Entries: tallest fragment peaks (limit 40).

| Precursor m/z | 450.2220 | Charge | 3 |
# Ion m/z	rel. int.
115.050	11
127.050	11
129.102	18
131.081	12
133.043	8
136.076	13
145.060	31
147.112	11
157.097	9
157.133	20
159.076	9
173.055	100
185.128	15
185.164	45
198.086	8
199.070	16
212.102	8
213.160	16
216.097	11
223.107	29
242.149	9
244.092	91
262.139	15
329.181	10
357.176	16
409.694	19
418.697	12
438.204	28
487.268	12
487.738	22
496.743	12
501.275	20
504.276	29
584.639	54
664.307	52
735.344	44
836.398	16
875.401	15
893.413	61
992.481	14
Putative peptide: DGAIVGTAC(cam)K(gg)DK
Assignment confidence: 0.99
Other possibilities: none
Chemical formula: C54H93N17O21S
Theoretical neutral mass: 1347.6453 Da
Intensity explained: 81%
Bonds covered: 10 of 11
Measured neutral mass: 1347.644 Da
Ion assignments:
y(1)-H2O+ 129.10
int. GT-CO 131.08
imm(C(cam)) 133.04
a(2)+ 145.06
y(1)+ 147.11
int. VG 157.10
int. AI-CO 157.13
int. GT 159.08
b(2)+ 173.06
int. AI 185.13
int. IV-CO 185.16
int. IV 213.16
a(3)+ 216.10
int. GAI 242.15
b(3)+ 244.09
y(2)+ 262.14
a(4)+ 329.18
b(4)+ 357.18
y(6)-H2O++ 409.69
y(6)++ 418.70
y(7)-H2O++ 438.20
y(8)-H2O++ 487.74
y(8)++ 496.74
y(3)+ 504.28
y(4)+ 664.31
y(5)+ 735.34
y(6)+ 836.40
y(7)-H2O+ 875.40
y(7)+ 893.41
y(8)+ 992.48

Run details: The biological material was derived from Mus musculus. Sample conditions: material: macrophages; treatment: vehicle (PBS); extract: K-ε-GG ubiquitin remnant peptide enrichment. Proteolytic enzyme: trypsin. For these measurements the instrument was Q Exactive and fragmentation was done by HCD.